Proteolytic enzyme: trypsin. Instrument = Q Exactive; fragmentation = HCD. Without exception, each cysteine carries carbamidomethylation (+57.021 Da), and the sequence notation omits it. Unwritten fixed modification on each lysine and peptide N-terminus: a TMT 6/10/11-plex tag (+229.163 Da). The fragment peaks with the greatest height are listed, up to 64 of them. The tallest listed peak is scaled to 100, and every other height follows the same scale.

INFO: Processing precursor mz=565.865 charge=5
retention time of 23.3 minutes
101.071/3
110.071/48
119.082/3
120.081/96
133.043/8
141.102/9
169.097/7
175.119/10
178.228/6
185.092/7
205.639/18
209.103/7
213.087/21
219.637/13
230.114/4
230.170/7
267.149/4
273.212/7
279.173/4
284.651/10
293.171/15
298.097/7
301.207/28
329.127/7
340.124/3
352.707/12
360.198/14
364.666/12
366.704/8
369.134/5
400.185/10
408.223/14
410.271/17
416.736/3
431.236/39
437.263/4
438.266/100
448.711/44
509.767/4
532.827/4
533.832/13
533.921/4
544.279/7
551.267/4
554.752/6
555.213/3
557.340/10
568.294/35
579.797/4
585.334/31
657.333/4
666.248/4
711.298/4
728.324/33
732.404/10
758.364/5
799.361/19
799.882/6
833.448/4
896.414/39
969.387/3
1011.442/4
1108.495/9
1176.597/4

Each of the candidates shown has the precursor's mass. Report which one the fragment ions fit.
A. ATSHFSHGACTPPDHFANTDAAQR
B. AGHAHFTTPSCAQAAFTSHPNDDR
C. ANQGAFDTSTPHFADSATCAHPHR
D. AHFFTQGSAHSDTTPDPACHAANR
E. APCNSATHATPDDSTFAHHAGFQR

D (AHFFTQGSAHSDTTPDPACHAANR).

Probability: 0.99
Fragment matches: 101.071 -> imm Q | 110.071 -> imm H | 120.081 -> imm F | 133.043 -> imm C(cam) | 141.102 -> int. PA-CO | 169.097 -> int. PA | 175.119 -> y1 | 185.092 -> int. PD-CO | 209.103 -> int. AH | 213.087 -> int. PD | 219.637 -> b2^2+ | 230.114 -> int. TQ | 230.170 -> intact tag | 273.212 -> a1 | 284.651 -> y5^2+ | 293.171 -> b3^2+ | 298.097 -> int. CH | 301.207 -> b1 | 329.127 -> int. PAC | 340.124 -> int. HSD | 360.198 -> y3 | 364.666 -> y6^2+ | 366.704 -> b4^2+ | 369.134 -> int. ACH | 400.185 -> y7^2+ | 408.223 -> b5-H2O^2+ | 410.271 -> a2 | 431.236 -> y4 | 438.266 -> b2 | 448.711 -> y8^2+ | 509.767 -> b7^2+ | 544.279 -> b8-H2O^2+ | 551.267 -> y5-NH3 | 554.752 -> y10^2+ | 557.340 -> a3 | 568.294 -> y5 | 579.797 -> b9-H2O^2+ | 585.334 -> b3 | 657.333 -> b10^2+ | 711.298 -> y6-NH3 | 728.324 -> y6 | 732.404 -> b4 | 758.364 -> b12^2+ | 799.361 -> y7 | 799.882 -> b13-H2O^2+ | 833.448 -> b5 | 896.414 -> y8 | 1011.442 -> y9 | 1108.495 -> y10 | 1176.597 -> b9